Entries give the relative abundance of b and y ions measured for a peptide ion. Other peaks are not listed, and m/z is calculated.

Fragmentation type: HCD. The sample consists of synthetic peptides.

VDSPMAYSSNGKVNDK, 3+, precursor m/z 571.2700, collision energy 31
147.113 | 174 y1
215.103 | 609 b2
262.140 | 58 y2
302.135 | 116 b3
330.687 | 29 y6(2+)
376.183 | 159 y3
431.225 | 43 y8(2+)
474.741 | 174 y9(2+)
475.251 | 188 y4
556.273 | 333 y10(2+)
591.791 | 623 y11(2+)
657.311 | 623 y12(2+)
660.367 | 58 y6
705.838 | 1000 y13(2+)
749.354 | 667 y14(2+)
774.410 | 116 y7
806.867 | 275 y15(2+)
861.442 | 203 y8
948.474 | 406 y9
1111.538 | 319 y10
1182.575 | 246 y11
1313.615 | 43 y12

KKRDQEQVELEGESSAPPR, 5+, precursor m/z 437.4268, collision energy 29
129.102 | 346 b2(2+)
175.119 | 385 y1
185.116 | 192 y3(2+)
272.172 | 269 y2
369.224 | 1000 y3
440.262 | 154 y4
457.246 | 461 b7(2+)
506.780 | 500 b8(2+)
527.294 | 154 y5
571.302 | 500 b9(2+)
614.326 | 154 y6
627.844 | 231 b10(2+)
692.365 | 231 b11(2+)
720.876 | 231 b12(2+)
785.397 | 115 b13(2+)
800.390 | 115 y8

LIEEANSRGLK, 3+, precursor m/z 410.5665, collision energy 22
147.113 | 10 y1
227.175 | 100 b2
373.219 | 30 y7(2+)
437.741 | 70 y8(2+)
502.262 | 1000 y9(2+)
558.804 | 250 y10(2+)
745.432 | 20 y7

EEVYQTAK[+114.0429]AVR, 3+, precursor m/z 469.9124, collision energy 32
175.119 | 270 y1
259.092 | 180 b2
274.187 | 150 y2
294.185 | 120 y4(2+)
329.703 | 130 y5(2+)
345.224 | 520 y3
358.161 | 50 b3
380.227 | 40 y6(2+)
444.257 | 40 y7(2+)
525.788 | 100 y8(2+)
575.322 | 40 y9(2+)
587.362 | 470 y4
658.399 | 400 y5
759.447 | 1000 y6
887.506 | 340 y7
1050.569 | 50 y8

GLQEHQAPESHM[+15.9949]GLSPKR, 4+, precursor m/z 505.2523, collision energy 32
171.113 | 333 b2
175.119 | 254 y1
200.637 | 48 y3(2+)
299.171 | 48 b3
314.504 | 32 y8(3+)
343.515 | 63 y9(3+)
347.169 | 16 b6(2+)
382.688 | 32 b7(2+)
400.267 | 190 y3
402.723 | 95 y7(2+)
418.880 | 317 y11(3+)
428.214 | 32 b4
442.559 | 32 y12(3+)
471.253 | 143 y8(2+)
487.299 | 159 y4
495.736 | 16 b9(2+)
514.769 | 381 y9(2+)
530.932 | 302 y14(3+)
540.247 | 79 b15(3+)
565.273 | 63 b5
573.946 | 190 y15(3+)
579.290 | 127 y10(2+)
607.781 | 32 b11(2+)
615.297 | 48 b17(3+)
616.632 | 413 y16(3+)
627.817 | 1000 y11(2+)
654.327 | 48 y17(3+)
657.404 | 349 y6
663.335 | 238 y12(2+)
693.331 | 111 b6
727.364 | 111 y13(2+)
764.369 | 175 b7
795.894 | 95 y14(2+)
804.440 | 127 y7
1028.531 | 16 y9

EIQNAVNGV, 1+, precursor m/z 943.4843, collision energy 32
243.134 | 50 b2
289.151 | 100 y3
371.193 | 270 b3
388.219 | 30 y4
485.235 | 190 b4
556.273 | 1000 b5
573.299 | 40 y6
655.341 | 120 b6
769.384 | 30 b7